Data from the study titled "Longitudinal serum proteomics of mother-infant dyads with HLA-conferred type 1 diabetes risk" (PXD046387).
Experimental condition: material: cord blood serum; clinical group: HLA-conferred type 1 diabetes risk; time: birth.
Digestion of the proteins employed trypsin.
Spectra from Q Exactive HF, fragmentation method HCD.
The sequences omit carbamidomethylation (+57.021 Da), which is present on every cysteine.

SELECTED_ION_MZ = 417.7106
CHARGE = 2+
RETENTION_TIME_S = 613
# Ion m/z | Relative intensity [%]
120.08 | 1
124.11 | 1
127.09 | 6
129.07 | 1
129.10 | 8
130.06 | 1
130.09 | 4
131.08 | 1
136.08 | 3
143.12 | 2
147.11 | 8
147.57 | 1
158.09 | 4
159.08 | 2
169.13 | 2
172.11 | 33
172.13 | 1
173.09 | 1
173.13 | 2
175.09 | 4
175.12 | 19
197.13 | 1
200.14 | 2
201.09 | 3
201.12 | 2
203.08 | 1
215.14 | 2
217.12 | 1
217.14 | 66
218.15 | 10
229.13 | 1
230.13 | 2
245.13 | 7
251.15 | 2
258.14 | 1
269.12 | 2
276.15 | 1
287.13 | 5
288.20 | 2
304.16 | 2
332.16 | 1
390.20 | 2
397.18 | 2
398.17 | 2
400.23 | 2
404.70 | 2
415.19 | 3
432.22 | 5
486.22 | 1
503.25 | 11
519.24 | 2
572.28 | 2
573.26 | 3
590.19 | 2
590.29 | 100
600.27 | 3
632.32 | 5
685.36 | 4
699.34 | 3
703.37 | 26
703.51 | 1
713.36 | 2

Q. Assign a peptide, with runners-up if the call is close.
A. MLSAQER, firm, 99%

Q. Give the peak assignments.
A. int SA-28 = 131.08, y1-17 = 158.09, int SA = 159.08, int LS-28 = 173.13, y1 = 175.12, int LS = 201.12, a2 = 217.14, b2 = 245.13, y2-17 = 287.13, y2 = 304.16, b3 = 332.16, y3-17 = 415.19, y3 = 432.22, y4 = 503.25, y5-18 = 572.28, y5-17 = 573.26, y5 = 590.29, y6-18 = 685.36, y6 = 703.37

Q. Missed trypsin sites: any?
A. It has none.

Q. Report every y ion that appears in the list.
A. y1, y2, y3, y4, y5 and y6.

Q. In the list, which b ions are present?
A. b2 and b3.